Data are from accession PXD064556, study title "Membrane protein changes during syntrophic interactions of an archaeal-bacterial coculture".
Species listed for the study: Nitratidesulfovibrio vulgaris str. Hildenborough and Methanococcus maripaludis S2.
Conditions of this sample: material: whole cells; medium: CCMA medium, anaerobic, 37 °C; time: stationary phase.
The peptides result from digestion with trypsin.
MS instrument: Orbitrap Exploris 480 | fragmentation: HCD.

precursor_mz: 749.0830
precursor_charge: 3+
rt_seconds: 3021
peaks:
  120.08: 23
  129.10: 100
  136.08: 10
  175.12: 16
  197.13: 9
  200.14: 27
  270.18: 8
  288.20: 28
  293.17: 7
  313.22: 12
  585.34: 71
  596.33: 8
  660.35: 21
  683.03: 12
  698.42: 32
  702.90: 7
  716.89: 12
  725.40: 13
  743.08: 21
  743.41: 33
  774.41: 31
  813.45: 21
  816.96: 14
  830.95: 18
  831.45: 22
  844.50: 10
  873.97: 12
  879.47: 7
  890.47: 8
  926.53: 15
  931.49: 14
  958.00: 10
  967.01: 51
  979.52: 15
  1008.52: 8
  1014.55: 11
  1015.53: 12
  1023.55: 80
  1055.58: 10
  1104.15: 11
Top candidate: AKLADLVKEALELDIPAELR with a potassium ion in place of a proton (+37.956 Da); the site is not settled (prob. 0.90)
Protein match: Pyruvate:ferredoxin oxidoreductase (poR, Q726T1); Location: 888-907; Neutral mass: 2244.227 Da
Marked peaks: 175.12 y1 | 200.14 b2 | 288.20 y2 | 293.17 y5²⁺ | 313.22 b3 | 585.34 y5 | 660.35 b12²⁺ | 698.42 y6 | 716.89 b13²⁺ | 725.40 y19³⁺ | 743.08 p-H2O³⁺ | 743.41 p-NH3³⁺ | 774.41 b14²⁺ | 813.45 y7 | 830.95 b15²⁺ | 831.45 b15²⁺ M+1 | 873.97 y15²⁺ | 879.47 b16²⁺ | 926.53 y8 | 931.49 y16²⁺ | 958.00 y17-H2O²⁺ | 967.01 y17²⁺ | 979.52 b18²⁺ | 1014.55 y18-H2O²⁺ | 1023.55 y18²⁺ | 1055.58 y9